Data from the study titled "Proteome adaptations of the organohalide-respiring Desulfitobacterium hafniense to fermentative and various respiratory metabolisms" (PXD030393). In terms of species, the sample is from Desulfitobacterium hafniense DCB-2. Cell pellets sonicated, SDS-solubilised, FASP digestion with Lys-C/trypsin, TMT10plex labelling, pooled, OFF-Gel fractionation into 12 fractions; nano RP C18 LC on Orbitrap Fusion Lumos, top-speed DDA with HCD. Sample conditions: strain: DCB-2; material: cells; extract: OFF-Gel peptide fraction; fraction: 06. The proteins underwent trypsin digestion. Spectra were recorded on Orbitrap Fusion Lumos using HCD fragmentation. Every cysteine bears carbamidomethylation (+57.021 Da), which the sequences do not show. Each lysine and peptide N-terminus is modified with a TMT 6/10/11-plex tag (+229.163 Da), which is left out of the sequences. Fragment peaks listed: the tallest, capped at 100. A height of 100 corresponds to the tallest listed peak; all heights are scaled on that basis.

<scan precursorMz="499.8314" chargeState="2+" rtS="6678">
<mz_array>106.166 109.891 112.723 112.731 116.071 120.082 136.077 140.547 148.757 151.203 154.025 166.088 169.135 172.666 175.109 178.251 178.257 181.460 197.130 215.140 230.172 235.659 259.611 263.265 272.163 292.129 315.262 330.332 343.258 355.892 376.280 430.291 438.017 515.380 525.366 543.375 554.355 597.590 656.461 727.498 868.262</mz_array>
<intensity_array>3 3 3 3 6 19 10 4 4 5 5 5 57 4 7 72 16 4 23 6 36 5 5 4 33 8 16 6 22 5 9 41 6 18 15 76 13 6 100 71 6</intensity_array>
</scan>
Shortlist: {"ISILAPVG": "99%"}
Cleavages seen: 6 of 7
Species: Desulfitobacterium hafniense
Observed mass: 997.648 Da
Cleavage: one end was not made by the enzyme
Fragment annotation:
mz,ion
175.109,y2
272.163,y3
343.258,b1
430.291,b2
543.375,b3
656.461,b4
727.498,b5
525.366,b3-H2O
315.262,a1
515.380,a3
169.135,internal-PV-CO
197.130,internal-PV
230.172,cleaved tag